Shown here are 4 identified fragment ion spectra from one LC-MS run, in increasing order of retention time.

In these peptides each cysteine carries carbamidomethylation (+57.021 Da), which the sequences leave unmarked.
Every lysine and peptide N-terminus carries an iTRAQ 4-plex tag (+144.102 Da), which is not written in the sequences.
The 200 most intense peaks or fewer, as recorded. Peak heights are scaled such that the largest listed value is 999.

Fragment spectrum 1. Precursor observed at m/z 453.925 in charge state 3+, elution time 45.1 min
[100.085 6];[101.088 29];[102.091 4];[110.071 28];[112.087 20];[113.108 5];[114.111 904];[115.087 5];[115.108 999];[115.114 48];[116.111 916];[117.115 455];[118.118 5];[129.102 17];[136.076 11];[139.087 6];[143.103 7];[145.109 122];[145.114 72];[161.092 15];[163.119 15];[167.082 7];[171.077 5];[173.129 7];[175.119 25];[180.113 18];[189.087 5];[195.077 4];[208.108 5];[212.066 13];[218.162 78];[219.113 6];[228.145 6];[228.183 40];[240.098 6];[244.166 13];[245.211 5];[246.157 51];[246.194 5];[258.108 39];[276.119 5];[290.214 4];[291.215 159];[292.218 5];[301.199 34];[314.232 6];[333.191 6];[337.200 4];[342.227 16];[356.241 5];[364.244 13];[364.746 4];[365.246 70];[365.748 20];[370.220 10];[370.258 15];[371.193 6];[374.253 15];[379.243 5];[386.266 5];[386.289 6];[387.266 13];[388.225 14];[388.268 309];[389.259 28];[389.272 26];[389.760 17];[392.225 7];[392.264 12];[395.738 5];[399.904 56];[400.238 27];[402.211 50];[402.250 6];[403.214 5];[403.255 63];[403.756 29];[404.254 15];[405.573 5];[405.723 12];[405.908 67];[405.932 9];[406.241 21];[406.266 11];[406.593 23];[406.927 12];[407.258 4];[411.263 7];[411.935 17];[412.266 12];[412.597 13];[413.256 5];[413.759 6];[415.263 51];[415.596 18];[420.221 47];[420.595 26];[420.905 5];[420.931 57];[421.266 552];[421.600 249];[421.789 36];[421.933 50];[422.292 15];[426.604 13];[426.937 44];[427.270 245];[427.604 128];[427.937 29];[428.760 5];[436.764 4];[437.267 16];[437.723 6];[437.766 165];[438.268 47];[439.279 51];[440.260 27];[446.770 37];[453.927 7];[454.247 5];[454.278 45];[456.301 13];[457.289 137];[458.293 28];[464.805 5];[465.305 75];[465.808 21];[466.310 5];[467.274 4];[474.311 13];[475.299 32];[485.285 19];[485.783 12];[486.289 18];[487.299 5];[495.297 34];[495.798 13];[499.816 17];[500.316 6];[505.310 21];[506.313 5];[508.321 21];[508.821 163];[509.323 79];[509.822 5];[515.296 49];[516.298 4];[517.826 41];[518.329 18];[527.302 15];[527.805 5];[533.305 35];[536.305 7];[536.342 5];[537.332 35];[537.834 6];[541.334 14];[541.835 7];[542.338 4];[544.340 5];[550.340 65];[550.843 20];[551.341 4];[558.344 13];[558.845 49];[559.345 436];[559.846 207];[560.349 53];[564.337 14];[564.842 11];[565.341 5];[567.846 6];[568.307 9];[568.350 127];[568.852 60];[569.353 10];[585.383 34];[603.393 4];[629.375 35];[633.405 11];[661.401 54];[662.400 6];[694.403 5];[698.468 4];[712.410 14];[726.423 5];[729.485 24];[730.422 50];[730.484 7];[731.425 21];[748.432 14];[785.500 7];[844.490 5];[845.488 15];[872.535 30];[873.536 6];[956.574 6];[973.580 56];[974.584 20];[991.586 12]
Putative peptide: TSSIKS[+79.9663]PK - 0.99
Ions assigned:
tag reporter: 114.111
tag reporter: 115.108
tag reporter: 115.114
tag reporter: 116.111
tag reporter: 117.115
tag reporter+i: 118.118
intact tag: 145.109
a1: 218.162
b1: 246.157
y1: 291.215
y1+i: 292.218
b2: 333.191
y4-H3PO4(2+): 365.246
y4-H3PO4(2+)+i: 365.748
y2-H2O: 370.258
internal IK: 386.289
y2: 388.268
y2+i: 389.272
a3: 392.225
b3-H2O: 402.211
b3-H2O+i: 403.214
b5(2+): 403.255
b5(2+)+i: 403.756
b5(2+)+2i: 404.254
y4-NH3(2+): 405.723
b3: 420.221
precursor-H3PO4(3+): 421.266
precursor-H3PO4(3+)+i: 421.600
y5-H3PO4(2+): 421.789
precursor-H3PO4(3+)+2i: 421.933
y5-H3PO4(2+)+i: 422.292
b6-H3PO4(2+): 437.766
b6-H3PO4(2+)+i: 438.268
precursor(3+): 453.927
y3-H3PO4: 457.289
y3-H3PO4+i: 458.293
y6-H3PO4(2+): 465.305
y6-H3PO4(2+)+i: 465.808
y6-H3PO4(2+)+2i: 466.310
a4: 505.310
a4+i: 506.313
y7-H3PO4(2+): 508.821
y7-H3PO4(2+)+i: 509.323
y7-H3PO4(2+)+2i: 509.822
b4-H2O: 515.296
b4-H2O+i: 516.298
b4: 533.305
internal SSIK: 560.349
y4-H3PO4: 729.485
y4-H3PO4+i: 730.484

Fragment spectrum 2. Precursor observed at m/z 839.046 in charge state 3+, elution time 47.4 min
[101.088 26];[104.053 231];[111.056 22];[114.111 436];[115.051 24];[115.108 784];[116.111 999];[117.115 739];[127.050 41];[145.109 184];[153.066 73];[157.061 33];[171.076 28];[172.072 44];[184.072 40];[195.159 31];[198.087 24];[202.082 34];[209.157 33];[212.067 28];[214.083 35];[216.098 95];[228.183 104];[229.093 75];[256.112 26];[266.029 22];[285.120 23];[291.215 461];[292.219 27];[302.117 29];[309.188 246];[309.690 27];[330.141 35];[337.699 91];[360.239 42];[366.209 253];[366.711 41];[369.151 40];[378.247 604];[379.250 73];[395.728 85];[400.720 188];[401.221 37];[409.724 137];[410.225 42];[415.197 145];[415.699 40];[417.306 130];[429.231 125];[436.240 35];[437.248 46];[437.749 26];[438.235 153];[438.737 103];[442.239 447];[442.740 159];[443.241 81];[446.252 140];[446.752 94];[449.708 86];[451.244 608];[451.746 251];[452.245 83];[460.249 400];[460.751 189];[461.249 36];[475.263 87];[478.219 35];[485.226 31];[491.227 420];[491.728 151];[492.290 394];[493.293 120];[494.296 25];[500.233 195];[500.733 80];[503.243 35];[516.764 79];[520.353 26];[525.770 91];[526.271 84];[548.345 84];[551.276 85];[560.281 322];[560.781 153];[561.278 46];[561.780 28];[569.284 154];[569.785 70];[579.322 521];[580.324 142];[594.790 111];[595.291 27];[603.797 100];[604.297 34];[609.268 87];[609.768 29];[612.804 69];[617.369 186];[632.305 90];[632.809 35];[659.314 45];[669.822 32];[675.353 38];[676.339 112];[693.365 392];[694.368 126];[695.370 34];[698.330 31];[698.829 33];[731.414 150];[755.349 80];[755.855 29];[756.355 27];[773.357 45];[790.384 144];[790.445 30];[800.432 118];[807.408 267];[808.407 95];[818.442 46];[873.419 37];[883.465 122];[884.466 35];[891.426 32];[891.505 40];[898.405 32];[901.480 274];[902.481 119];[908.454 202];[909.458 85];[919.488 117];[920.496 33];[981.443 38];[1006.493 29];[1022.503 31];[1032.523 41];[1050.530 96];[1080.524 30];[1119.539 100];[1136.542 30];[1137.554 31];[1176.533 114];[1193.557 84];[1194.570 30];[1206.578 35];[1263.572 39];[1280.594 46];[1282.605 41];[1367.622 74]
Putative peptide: KMS[+79.9663]GGSTMSSGGGNTNNSNSK - 0.99
Ions assigned:
imm. M: 104.053
tag reporter: 114.111
internal GG: 115.051
tag reporter: 115.108
tag reporter: 116.111
tag reporter: 117.115
intact tag: 145.109
internal GN: 172.072
internal NS-H2O: 184.072
internal NT-H2O: 198.087
internal NS: 202.082
b1(2+): 209.157
internal NT: 216.098
internal NN: 229.093
y1: 291.215
y1+i: 292.219
b3-H3PO4(2+): 309.188
b3-H3PO4(2+)+i: 309.690
internal NTN: 330.141
b4-H3PO4(2+): 337.699
y2-H2O: 360.239
b5-H3PO4(2+): 366.209
b5-H3PO4(2+)+i: 366.711
y2: 378.247
y2+i: 379.250
b6-H3PO4(2+): 409.724
b6-H3PO4(2+)+i: 410.225
b5(2+): 415.197
b5(2+)+i: 415.699
b1: 417.306
b6-H2O(2+): 449.708
b7-H3PO4(2+): 460.249
b7-H3PO4(2+)+i: 460.751
b7-H3PO4(2+)+2i: 461.249
y3-NH3: 475.263
y3: 492.290
y3+i: 493.293
y3+2i: 494.296
b7-H2O(2+): 500.233
b7-H2O(2+)+i: 500.733
y8-NH3(2+): 503.243
a2: 520.353
b8-H3PO4(2+): 525.770
b8-H3PO4(2+)+i: 526.271
b2: 548.345
b9-H3PO4(2+): 569.284
b9-H3PO4(2+)+i: 569.785
y4: 579.322
y4+i: 580.324
b9-H2O(2+): 609.268
b9-H2O(2+)+i: 609.768
b10-H3PO4(2+): 612.804
b3-H3PO4: 617.369
b12-H3PO4(2+): 669.822
y5-H2O: 675.353
y5-NH3: 676.339
y5: 693.365
y5+i: 694.368
y5+2i: 695.370
b5-H3PO4: 731.414
y6-NH3: 790.384
y6: 807.408
y6+i: 808.407
b6-H3PO4: 818.442
y7-NH3: 891.426
b6-H2O: 898.405
y7: 908.454
y7+i: 909.458
b7-H3PO4: 919.488
b7-H3PO4+i: 920.496
y8: 1022.503
b8-H3PO4: 1050.530
y10: 1136.542
b9-H3PO4: 1137.554
y11-NH3: 1176.533
y11: 1193.557
y11+i: 1194.570
y12-NH3: 1263.572
y12: 1280.594
y13: 1367.622

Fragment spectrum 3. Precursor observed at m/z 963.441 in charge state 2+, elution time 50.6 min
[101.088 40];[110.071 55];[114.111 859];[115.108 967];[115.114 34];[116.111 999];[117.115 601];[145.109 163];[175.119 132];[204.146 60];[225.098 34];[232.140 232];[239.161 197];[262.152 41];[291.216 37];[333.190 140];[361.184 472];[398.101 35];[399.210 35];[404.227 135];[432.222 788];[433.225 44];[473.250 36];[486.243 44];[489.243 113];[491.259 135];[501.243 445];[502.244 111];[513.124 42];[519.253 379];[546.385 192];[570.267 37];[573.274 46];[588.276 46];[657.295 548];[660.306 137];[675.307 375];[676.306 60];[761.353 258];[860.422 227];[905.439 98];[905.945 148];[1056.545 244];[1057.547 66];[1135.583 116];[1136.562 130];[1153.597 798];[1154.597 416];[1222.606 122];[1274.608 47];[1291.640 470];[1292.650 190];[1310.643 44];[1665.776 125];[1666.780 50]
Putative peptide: SEASSS[+79.9663]PPVVTSSSHSR - 0.95
Ions assigned:
imm. H: 110.071
tag reporter: 114.111
tag reporter: 115.108
tag reporter: 115.114
tag reporter: 116.111
tag reporter: 117.115
intact tag: 145.109
y1: 175.119
a1: 204.146
internal SH: 225.098
b1: 232.140
y2: 262.152
a2: 333.190
b2: 361.184
y3: 399.210
a3: 404.227
b3: 432.222
b3+i: 433.225
y4: 486.243
a4: 491.259
b4-H2O: 501.243
b4-H2O+i: 502.244
b4: 519.253
y5: 573.274
b5-H2O: 588.276
y6: 660.306
b6-H3PO4: 675.307
b6-H3PO4+i: 676.306
y7: 761.353
y8: 860.422
y10: 1056.545
y10+i: 1057.547
y11-H2O: 1135.583
y11-NH3: 1136.562
y11: 1153.597
y11+i: 1154.597

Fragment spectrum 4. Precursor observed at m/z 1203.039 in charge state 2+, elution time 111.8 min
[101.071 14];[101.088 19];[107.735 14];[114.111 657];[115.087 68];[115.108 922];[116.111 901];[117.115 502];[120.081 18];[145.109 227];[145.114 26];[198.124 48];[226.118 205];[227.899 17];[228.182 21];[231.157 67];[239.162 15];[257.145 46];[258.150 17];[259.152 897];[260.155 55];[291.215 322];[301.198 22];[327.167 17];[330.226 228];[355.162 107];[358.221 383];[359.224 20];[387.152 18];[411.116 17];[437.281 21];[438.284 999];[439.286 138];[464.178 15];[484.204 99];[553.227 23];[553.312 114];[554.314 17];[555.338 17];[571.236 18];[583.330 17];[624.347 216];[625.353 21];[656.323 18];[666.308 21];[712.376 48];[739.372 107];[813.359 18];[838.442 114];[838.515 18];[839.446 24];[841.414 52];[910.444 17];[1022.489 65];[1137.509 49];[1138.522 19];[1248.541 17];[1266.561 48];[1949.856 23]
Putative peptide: NVPQEESLEDS[+79.9663]DVDADFK - 0.98
Ions assigned:
imm. Q: 101.071
tag reporter: 114.111
tag reporter: 115.108
tag reporter: 116.111
tag reporter: 117.115
imm. F: 120.081
intact tag: 145.109
internal PQ-CO: 198.124
internal PQ: 226.118
a1: 231.157
b1: 259.152
b1+i: 260.155
y1: 291.215
a2: 330.226
internal PQE: 355.162
b2: 358.221
b2+i: 359.224
internal QEE: 387.152
y2: 438.284
y2+i: 439.286
internal PQEE: 484.204
y3: 553.312
y3+i: 554.314
a4: 555.338
internal PQEES: 571.236
b4: 583.330
y4: 624.347
y4+i: 625.353
b5: 712.376
y5: 739.372
y6: 838.442
y6+i: 839.446
b6: 841.414
b7-H2O: 910.444
y8-H3PO4: 1022.489
y9-H3PO4: 1137.509
y10-H3PO4: 1266.561
y16-H3PO4: 1949.856

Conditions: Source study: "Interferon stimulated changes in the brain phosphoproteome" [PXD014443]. The origin of the sample is Mus musculus. Sample details: material: primary astrocytes; extract: singly phosphorylated peptides; fraction: 2. Protease used: trypsin. The instrument was Q Exactive.